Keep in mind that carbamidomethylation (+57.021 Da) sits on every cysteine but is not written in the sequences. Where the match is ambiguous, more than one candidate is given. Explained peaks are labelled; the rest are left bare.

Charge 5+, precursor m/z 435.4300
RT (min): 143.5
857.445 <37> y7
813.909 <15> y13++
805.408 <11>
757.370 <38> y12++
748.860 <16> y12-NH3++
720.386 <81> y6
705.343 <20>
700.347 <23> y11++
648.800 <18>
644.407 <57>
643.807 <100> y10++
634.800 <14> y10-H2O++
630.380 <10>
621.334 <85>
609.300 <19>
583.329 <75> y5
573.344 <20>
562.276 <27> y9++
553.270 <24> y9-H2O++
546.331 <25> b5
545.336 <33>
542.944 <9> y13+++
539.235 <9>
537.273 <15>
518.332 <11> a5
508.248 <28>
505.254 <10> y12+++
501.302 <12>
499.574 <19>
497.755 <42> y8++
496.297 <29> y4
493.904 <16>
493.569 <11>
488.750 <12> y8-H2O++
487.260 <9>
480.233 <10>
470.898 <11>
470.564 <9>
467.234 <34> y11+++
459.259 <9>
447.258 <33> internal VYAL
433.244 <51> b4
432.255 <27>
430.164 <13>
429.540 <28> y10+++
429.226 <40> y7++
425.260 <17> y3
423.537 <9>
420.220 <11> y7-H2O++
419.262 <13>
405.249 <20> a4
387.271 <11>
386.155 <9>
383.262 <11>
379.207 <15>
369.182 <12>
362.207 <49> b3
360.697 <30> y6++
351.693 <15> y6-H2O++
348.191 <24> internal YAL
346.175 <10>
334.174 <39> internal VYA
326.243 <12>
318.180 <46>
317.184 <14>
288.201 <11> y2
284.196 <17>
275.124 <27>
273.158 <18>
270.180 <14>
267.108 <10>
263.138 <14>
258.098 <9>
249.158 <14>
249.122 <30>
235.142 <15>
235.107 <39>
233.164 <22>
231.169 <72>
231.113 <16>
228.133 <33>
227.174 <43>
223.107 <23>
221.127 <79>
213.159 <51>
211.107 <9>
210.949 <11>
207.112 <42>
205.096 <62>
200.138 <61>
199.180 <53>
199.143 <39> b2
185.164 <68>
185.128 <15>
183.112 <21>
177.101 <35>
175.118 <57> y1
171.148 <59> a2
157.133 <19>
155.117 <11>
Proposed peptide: VVYALLNLYEHHHSAHLR via the M+1 peak (about even, 50%); alternatively VVYALLN[Deamidated]LYEHHHSAHLR (about even, 40%)
The 1 Da shift has two readings: isotope or deamidation.
Neutral mass: 2172.114 Da (M+1 peak)

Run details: Sample from Homo sapiens. The sample: material: glioblastoma cell line cells. Fragmentation used: HCD.